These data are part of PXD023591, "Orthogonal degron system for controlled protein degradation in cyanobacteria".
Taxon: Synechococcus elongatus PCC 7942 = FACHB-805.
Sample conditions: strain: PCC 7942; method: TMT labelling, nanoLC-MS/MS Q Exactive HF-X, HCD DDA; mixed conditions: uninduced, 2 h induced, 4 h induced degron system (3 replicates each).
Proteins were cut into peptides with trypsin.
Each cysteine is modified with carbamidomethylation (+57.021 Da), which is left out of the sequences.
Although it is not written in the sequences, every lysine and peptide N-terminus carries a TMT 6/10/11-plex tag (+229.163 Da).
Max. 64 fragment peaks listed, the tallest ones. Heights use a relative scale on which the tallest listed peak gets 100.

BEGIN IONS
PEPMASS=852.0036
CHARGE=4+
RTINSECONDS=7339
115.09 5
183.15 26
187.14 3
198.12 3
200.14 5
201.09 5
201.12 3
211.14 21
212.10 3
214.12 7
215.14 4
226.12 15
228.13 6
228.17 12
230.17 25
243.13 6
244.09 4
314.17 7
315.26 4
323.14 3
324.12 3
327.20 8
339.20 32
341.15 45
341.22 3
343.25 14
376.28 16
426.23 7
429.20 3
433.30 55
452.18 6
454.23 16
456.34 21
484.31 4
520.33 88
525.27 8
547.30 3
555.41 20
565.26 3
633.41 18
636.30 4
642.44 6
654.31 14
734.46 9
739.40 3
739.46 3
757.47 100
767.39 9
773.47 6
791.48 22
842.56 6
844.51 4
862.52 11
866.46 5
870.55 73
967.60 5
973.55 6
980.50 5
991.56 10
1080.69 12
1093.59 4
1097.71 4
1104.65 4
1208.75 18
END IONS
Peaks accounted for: b5 (757.47), y3 (520.33), b6 (870.55), y2 (433.30), int PQD (341.15), int PLQ (339.20), int LP-CO (183.15), cleaved tag (230.17), y6 (791.48), b2 (456.34), int LP (211.14), b3 (555.41), y4 (633.41), b9 (1208.75), y1 (376.28), int PQDL (454.23), int QP (226.12), int PQDLAE (654.31), b1 (343.25), b8 (1080.69), y7 (862.52), y8 (991.56), y5 (734.46), int PQDLA (525.27), int LVN (327.20), int VN (214.12), int LAE (314.17), int EL (243.13), b4 (642.44), int NL (228.13), y8-H2O (973.55), a6 (842.56), y6-H2O (773.47), int NL-CO (200.14), int AE (201.09), b7 (967.60), y9 (1104.65), int QD (244.09), y7-H2O (844.51), a1 (315.26), int TI (215.14), int NLI (341.22), int QP-CO (198.12), int TI-CO (187.14), b5-H2O (739.46), int IS (201.12), int DLAE (429.20)
Proposed peptides:
* LLVSDLPLQPQDLAELVNLIEAGTISGK - 99%
PTMs: only the fixed ones; Formula: C148[13C]8H264N34[15N]2O47; Monoisotopic mass: 3403.9584 Da; Precursor error: +7.9 ppm; Matched intensity: 91%